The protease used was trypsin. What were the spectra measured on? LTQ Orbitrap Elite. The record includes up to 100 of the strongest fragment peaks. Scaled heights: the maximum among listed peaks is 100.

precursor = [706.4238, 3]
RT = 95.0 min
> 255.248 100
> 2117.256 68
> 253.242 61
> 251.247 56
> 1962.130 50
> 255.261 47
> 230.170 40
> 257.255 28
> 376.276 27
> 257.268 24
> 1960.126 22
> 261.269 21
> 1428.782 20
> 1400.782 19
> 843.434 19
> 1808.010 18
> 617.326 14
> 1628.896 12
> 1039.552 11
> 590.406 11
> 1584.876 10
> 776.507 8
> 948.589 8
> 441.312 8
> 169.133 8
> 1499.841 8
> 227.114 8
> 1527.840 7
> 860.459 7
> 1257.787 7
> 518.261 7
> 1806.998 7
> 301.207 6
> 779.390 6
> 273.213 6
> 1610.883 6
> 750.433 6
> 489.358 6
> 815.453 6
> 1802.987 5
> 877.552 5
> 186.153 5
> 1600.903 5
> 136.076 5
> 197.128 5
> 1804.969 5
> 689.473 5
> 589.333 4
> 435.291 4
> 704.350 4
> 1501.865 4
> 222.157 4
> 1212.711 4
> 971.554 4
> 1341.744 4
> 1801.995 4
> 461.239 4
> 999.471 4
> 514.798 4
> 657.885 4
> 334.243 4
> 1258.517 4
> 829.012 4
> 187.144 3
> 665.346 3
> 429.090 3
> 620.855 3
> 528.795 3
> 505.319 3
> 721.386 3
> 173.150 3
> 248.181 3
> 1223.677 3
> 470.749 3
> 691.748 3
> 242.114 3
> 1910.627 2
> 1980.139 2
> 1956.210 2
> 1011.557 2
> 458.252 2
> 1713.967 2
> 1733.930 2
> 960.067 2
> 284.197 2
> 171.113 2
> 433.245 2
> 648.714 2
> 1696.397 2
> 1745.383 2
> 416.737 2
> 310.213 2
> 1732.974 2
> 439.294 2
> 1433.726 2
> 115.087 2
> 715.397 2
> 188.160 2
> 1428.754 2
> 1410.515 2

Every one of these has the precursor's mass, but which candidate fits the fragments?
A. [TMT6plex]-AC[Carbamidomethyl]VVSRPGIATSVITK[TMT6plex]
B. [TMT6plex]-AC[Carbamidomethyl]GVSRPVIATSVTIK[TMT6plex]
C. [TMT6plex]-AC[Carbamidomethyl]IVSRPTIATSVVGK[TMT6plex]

Candidate B, [TMT6plex]-AC[Carbamidomethyl]GVSRPVIATSVTIK[TMT6plex]. Matches (b and y ions) = 14 for A, 21 for B and 4 for C.

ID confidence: secure
Annotated peaks: 2117.256 [precursor], 230.170 [tag ion], 376.276 [y_1], 1428.782 [b_12], 1400.782 [a_12], 843.434 [b_6-NH3], 617.326 [b_4], 1628.896 [b_14], 1039.552 [b_8-NH3], 590.406 [y_3], 776.507 [y_5], 948.589 [y_7], 1527.840 [b_13], 860.459 [b_6], 1257.787 [y_10], 518.261 [b_3], 301.207 [b_1], 273.213 [a_1], 1610.883 [b_14-H2O], 489.358 [y_2], 877.552 [y_6], 1600.903 [a_14], 689.473 [y_4], 589.333 [a_4], 704.350 [b_5], 1341.744 [b_11], 461.239 [b_2], 829.012 [y_14++], 620.855 [b_10++], 528.795 [b_8++], 1223.677 [b_10-NH3], 470.749 [b_7-NH3++], 284.197 [internal VIA], 433.245 [a_2], 310.213 [internal PVI]